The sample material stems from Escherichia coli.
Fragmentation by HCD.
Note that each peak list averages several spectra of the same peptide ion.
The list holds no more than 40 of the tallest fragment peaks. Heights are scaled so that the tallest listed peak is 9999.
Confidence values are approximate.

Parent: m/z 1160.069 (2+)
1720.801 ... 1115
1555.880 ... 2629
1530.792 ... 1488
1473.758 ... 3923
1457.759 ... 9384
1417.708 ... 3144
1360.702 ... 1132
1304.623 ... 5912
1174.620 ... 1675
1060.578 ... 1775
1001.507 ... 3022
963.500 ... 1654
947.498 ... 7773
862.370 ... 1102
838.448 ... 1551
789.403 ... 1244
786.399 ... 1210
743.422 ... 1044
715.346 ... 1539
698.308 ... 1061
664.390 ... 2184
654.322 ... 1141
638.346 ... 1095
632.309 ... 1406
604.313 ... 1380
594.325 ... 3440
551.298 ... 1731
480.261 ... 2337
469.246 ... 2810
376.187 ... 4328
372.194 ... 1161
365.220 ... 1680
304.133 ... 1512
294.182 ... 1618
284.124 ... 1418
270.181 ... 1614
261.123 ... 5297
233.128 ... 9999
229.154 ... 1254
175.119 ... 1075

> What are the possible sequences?
VIGMENAM[+15.9949]PWNLPADLAWFK 99%

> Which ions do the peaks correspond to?
ion	m/z
y12+	1457.76
y8+	947.50
y3+	480.26
y5+	664.39
y9+	1060.58
y4+	551.30
y10+	1174.62
y2+	294.18
b3+	270.18
b7+	715.35
internal-PAD	284.12
internal-PADLAW	654.32
y11+	1360.70
b8+	862.37
b7-NH3+	698.31

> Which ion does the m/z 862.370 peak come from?
The peak at m/z 862.370 comes from b8+, that is, the first 8 residues (VIGMENAM), charge 1+.

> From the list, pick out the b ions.
b3, b7 and b8.